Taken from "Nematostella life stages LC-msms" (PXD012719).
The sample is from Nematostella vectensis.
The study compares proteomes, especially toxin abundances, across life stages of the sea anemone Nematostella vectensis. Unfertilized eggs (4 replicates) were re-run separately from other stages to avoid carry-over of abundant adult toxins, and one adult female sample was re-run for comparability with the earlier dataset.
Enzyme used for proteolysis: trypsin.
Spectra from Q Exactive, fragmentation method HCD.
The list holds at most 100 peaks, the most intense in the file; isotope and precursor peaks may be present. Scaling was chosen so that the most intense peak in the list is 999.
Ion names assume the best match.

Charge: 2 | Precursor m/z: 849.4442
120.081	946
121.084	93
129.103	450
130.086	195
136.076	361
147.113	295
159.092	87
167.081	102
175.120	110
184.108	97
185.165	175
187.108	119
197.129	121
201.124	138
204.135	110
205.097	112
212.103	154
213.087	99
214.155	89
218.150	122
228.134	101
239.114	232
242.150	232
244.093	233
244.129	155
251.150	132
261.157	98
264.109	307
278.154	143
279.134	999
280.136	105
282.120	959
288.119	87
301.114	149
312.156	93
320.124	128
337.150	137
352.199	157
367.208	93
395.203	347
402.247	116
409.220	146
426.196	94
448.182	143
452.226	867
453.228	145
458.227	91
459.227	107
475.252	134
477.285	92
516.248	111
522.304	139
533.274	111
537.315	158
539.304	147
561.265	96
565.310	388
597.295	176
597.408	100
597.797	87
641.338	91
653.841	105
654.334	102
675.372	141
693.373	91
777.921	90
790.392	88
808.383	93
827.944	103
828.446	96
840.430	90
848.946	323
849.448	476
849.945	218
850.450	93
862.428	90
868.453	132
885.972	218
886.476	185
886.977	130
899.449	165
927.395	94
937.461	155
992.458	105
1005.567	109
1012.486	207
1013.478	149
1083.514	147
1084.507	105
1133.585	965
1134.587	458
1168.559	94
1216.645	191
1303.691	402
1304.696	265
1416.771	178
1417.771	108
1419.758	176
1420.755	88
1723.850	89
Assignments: 147.113 (y1), 218.150 (y2), 475.252 (y4), 675.372 (y6), 790.392 (y7), 937.461 (y8), 1133.585 (y10), 1303.691 (y12), 1416.771 (y13), 282.120 (b2), 395.203 (b3), 452.226 (b4), 565.310 (b5), 129.103 (y1-H2O), 130.086 (y1-NH3), 201.124 (y2-NH3), 458.227 (y4-NH3), 264.109 (b2-H2O), 367.208 (a3), 537.315 (a5), 849.448 (precursor^2), 459.227 (internal PVFD), 120.081 (F immonium), 121.084 (F immonium isotope), 453.228 (b4 isotope), 849.945 (precursor^2 isotope), 850.450 (precursor^2 2nd isotope), 1134.587 (y10 isotope), 1304.696 (y12 isotope), 1417.771 (y13 isotope)
ID: (+43.01)-THLGLPVFDTVQEAK, 90%
Mods: carbamylation on the N-terminus | Chemical formula: C76H120N20O24 | Monoisotopic mass: 1696.8784 Da | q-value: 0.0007 | Neutral mass: 1696.874 Da | Stretches of unproven order: T1-H2, P6-V7, T10-V11, Q12-E13